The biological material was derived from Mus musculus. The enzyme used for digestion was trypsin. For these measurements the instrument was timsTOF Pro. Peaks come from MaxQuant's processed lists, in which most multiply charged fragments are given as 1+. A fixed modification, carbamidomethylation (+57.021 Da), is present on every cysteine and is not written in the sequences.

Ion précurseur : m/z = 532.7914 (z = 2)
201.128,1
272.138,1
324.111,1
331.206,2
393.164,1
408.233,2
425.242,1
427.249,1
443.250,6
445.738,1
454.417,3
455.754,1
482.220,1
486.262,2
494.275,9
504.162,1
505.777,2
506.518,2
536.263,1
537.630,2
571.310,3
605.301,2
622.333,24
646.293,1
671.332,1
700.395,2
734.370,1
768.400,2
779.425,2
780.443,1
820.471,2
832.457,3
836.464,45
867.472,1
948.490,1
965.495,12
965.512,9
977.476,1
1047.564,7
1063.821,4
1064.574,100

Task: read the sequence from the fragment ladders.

At charge 2+, a precursor m/z of 532.7914 gives a neutral mass of 1063.568 Da.

Reading the y ions from the C-terminus, with water plus a proton (19.018) as the start:
y ion 331.206: +312.188 = a gap consistent with R + R
y ion 494.275: +163.069 = Y
y ion 622.333: +128.058 = Q
y ion 836.464: +214.131 = a gap consistent with L/I + T
y ion 965.512: +129.048 = E
Subtracting the last y ion from MH+: 99.06 = V

b series read N-terminus first; origin at a proton (1.007):
b ion 443.250: +442.243 = an unassigned stretch
b ion 571.310: +128.060 = Q
b ion 734.370: +163.060 = Y
Taking water and the last b ion from MH+ leaves 312.19 = a gap consistent with R + R

Combined: VE[gap 214.131]QY[gap 312.188]. These steps give only the mass of each gap.

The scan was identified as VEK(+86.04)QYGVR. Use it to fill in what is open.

214.131: K(+86.04), 214.132 by calculation
312.188: GVR, 312.191 by calculation
Its calculated mass is 1063.566 Da, and the precursor gives 1063.568.

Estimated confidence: 0.90
Peak assignments: parent at 1064.574; y6 at 836.464; y5 at 622.333; y4 at 494.275; y7 at 965.512; b3 at 443.250; b4 at 571.310; y3 at 331.206; y5-NH3 at 605.301; b7²⁺ at 445.738; b3-H2O at 425.242; b5 at 734.370; y7-NH3 at 948.490